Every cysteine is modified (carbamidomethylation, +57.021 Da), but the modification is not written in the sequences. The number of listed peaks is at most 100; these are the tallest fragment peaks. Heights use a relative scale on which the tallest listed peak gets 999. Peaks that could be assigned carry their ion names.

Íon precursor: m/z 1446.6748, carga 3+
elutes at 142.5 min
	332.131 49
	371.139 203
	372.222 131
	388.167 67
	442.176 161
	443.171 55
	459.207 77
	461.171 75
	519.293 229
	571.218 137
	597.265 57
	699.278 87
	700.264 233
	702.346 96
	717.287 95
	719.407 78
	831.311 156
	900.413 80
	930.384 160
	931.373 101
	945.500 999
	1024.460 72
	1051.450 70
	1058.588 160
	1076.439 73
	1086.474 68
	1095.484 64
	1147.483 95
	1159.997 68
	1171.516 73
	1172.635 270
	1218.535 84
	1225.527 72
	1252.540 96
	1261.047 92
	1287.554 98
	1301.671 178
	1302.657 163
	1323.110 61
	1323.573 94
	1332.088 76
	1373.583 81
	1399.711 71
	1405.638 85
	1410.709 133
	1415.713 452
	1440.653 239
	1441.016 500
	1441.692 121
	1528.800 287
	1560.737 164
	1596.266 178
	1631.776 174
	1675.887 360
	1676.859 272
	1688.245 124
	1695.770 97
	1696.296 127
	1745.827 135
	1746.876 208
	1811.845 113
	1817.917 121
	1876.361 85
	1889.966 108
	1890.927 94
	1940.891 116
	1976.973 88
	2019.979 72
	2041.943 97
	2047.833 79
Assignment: no reliable match

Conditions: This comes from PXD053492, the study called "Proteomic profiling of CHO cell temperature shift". Organism: Cricetulus griseus. Sample details: strain: CHO-K1 (monoclonal antibody producing); material: cells; medium: SFM-II; treatment: 37 °C (no shift). The proteins were cleaved with trypsin. The measurements used Orbitrap Eclipse as the mass spectrometer and HCD for fragmentation.